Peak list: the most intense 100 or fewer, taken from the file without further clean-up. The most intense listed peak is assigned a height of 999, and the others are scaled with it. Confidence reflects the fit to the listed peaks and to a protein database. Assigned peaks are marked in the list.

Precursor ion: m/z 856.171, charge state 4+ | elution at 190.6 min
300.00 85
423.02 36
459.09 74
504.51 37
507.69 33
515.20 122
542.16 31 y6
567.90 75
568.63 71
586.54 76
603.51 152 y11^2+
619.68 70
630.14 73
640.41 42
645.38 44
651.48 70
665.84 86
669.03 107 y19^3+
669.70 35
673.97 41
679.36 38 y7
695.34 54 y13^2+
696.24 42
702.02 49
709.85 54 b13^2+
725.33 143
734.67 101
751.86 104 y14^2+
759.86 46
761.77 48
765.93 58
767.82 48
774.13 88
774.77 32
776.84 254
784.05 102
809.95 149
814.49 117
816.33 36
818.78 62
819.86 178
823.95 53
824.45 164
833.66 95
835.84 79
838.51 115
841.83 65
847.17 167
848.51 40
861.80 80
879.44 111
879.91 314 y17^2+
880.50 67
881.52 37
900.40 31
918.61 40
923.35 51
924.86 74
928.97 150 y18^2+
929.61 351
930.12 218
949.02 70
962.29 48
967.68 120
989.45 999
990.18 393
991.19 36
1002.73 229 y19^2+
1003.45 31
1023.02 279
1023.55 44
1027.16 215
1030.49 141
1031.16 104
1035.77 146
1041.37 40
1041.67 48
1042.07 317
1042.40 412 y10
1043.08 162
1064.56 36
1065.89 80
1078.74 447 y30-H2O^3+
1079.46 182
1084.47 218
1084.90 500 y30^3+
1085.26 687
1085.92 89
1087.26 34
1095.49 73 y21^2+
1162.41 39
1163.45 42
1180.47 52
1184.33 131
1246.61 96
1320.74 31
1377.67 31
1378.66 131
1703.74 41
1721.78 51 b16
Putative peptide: AVEGTPFEC(cam)LKDAFVGPTLIAYSM(ox)EHPGAAAR
Assignment confidence: 98%
Modifications: carbamidomethylation on C9 and oxidation on M24
Formula: C152H233N39O47S2
Matched intensity: 22%
Cleavages seen: 12 of 31
Source protein: Large ribosomal subunit protein uL10 (rplJ, P0A7J5)
Location: 63-94
Order taken from the database: A1-V2, E3-K11, D12-A13, P17-T18, I20-A21, S23-E25, P27-R32

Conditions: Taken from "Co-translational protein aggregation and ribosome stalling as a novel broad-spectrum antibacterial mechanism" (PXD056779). The sample comes from Escherichia coli. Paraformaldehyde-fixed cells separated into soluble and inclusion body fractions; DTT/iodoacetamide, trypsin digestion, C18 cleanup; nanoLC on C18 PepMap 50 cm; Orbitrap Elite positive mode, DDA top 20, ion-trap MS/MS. Sample details: material: cells. Cleavage enzyme: trypsin. Source instrument: LTQ Orbitrap Elite. Low-resolution MS/MS; allow 0.5 m/z on fragment masses.